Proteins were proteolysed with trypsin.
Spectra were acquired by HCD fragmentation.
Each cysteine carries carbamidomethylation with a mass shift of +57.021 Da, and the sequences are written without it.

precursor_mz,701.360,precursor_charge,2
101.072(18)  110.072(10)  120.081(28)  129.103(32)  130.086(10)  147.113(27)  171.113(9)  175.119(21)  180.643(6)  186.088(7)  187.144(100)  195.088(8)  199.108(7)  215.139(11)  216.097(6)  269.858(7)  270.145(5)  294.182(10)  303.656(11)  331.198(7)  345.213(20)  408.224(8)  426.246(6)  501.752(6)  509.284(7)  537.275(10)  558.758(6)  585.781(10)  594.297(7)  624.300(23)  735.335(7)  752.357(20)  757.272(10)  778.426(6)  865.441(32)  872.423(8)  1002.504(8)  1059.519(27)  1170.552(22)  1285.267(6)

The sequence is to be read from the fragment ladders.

Precursor record: m/z 701.360 | charge 2+ | neutral mass 1400.705 Da.

y ladder, read from the C-terminal end, beginning with water plus a proton (19.018):
y1 147.113: +128.095 = K
y2 294.182: +147.069 = F
y3 408.224: +114.042 = N
y5 624.300: +216.076 = a gap consistent with D + T, or E + S
y6 752.357: +128.057 = Q
y8 1002.504: +250.147 = a gap consistent with H + L/I
y9 1059.519: +57.015 = G
Step from the last y ion to MH+: 342.19 = a gap consistent with R + W

Here is the b series, read from the N-terminus and starting from a proton (1.007):
b2 215.139: +214.132 = a gap consistent with L/I + T
b(n) 537.275: +322.136 = a stretch of undetermined residues
b(n) 778.426: +241.151 = a gap consistent with L/I + Q
b(n) 865.441: +87.015 = S

Joining the ladders at b 215.139 and y 1059.519: 128.06 = Q
Joining the ladders at b 537.275 and y 1002.504: 137.06 = H
Joining the ladders at b 537.275 and y 752.357: 113.09 = L/I
Joining the ladders at b 865.441 and y 408.224: 129.06 = E

These singly charged ions give only part of the sequence: [gap 214.132]QGHLQSENFK. L is written for L/I.

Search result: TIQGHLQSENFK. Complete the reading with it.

TI weighs 214.132, for the gap of 214.132.
The whole peptide comes to 1400.705 Da, against 1400.705 measured.

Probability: 99%
Ions assigned:
imm. Q 101.07
imm. H 110.07
imm. F 120.08
y1-H2O 129.10
y1-NH3 130.09
y1 147.11
int. QG 186.09
a2 187.14
int. GH 195.09
b2 215.14
int. QS 216.10
y2 294.18
y3 408.22
y8²⁺ 501.75
a5 509.28
b5 537.28
y10-NH3²⁺ 585.78
y10²⁺ 594.30
y5 624.30
y6-NH3 735.34
y6 752.36
b7 778.43
b8 865.44
y8 1002.50
y9 1059.52
y10-NH3 1170.55